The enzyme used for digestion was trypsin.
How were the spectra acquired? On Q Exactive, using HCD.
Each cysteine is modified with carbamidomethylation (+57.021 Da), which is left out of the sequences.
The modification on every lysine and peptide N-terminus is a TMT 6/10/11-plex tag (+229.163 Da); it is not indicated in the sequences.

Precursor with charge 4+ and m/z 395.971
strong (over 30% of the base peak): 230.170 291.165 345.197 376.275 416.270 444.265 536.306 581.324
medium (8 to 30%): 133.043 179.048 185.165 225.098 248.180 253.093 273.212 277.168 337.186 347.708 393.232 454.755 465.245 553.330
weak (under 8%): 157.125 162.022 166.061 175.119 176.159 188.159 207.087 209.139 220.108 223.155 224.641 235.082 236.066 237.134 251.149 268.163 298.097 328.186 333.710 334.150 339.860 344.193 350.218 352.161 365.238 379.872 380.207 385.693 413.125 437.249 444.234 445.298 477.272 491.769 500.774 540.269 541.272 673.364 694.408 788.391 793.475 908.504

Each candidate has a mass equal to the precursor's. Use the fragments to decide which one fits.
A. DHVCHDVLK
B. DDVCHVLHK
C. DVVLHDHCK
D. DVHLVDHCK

Candidate D, DVHLVDHCK.

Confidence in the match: 0.99
Explained peaks: 133.043 immonium C(cam) | 209.139 int(VH-CO) | 223.155 int(HL-CO) | 225.098 int(DH-CO) | 230.170 intact tag | 237.134 int(VH) | 251.149 int(HL) | 253.093 int(DH) | 291.165 b3 2+ | 298.097 int(HC) | 328.186 int(LVD) | 337.186 y3 2+ | 345.197 b1 | 347.708 b4 2+ | 350.218 int(VHL) | 352.161 int(VDH) | 376.275 y1 | 379.872 y7 3+ | 380.207 y7 3+ isotope | 385.693 y4-H2O 2+ | 413.125 int(DHC) | 416.270 a2 | 444.234 y5 2+ | 444.265 b2 | 454.755 b6 2+ | 465.245 int(HLVD) | 491.769 y6-H2O 2+ | 500.774 y6 2+ | 536.306 y2 | 553.330 a3 | 581.324 b3 | 673.364 y3 | 694.408 b4 | 788.391 y4 | 793.475 b5 | 908.504 b6